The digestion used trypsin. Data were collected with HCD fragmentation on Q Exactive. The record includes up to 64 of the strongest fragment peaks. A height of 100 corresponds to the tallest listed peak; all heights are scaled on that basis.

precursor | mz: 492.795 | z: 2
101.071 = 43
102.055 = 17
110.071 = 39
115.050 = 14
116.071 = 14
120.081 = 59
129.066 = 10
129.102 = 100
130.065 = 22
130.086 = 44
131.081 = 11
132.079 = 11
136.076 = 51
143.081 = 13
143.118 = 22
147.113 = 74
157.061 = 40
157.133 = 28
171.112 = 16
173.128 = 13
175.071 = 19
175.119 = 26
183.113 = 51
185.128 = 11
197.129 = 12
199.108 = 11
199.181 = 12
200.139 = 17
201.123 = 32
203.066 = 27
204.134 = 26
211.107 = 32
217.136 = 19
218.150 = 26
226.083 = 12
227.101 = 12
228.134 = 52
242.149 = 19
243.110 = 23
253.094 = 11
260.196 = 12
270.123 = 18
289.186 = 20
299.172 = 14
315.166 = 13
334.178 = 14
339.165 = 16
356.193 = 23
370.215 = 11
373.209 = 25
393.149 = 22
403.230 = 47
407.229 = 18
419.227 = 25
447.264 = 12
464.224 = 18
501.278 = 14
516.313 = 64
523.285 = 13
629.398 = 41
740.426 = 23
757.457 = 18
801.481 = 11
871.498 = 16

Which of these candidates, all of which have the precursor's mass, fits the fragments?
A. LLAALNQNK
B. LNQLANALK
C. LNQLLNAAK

(C)
Ion types: b and y; matched: 2 for A, 8 for B and 10 for C.

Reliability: confident, 99%
Peak annotations:
101.071: Q immonium
129.102: y1-18
130.086: y1-17
147.113: y1
200.139: a2
201.123: y2-17
211.107: b2-17
218.150: y2
228.134: b2
289.186: y3
299.172: int. LNA
339.165: b3-17
356.193: b3
403.230: y4
516.313: y5
629.398: y6
740.426: y7-17
757.457: y7
871.498: y8